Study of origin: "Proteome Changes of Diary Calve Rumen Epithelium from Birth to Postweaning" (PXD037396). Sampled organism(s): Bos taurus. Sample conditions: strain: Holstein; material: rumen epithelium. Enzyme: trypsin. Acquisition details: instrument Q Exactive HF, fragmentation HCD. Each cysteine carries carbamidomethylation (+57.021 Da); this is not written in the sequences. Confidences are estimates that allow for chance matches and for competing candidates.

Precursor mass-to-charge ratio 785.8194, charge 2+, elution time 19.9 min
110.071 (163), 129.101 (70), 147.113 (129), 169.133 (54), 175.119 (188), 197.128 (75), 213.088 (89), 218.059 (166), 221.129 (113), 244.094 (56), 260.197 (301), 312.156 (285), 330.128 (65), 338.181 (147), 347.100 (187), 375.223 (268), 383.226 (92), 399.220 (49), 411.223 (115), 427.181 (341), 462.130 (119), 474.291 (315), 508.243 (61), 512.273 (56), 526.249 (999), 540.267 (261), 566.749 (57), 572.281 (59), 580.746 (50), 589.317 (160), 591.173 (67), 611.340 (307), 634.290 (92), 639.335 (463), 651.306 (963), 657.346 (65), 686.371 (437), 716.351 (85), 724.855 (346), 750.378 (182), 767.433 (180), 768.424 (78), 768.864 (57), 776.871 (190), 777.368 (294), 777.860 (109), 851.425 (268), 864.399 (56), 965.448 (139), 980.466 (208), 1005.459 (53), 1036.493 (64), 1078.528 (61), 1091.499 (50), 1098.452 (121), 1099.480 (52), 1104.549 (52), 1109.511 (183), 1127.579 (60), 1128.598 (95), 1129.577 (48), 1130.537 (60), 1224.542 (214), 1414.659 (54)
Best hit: CGEDEETVPSEYR
Confidence in the match: 0.99
Modifications: only the fixed ones | Error: -0.7 ppm | Intensity explained: 28% | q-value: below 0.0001 | Neutral mass: 1569.624 Da | Order not shown by the fragments: C1-G2, P9-E11
Assignments:
175.119	y1
338.181	y2
651.306	y5
750.378	y6
851.425	y7
980.466	y8
1109.511	y9
1224.542	y10
218.059	b2
347.100	b3
462.130	b4
591.173	b5
634.290	y5-NH3
1091.499	y9-H2O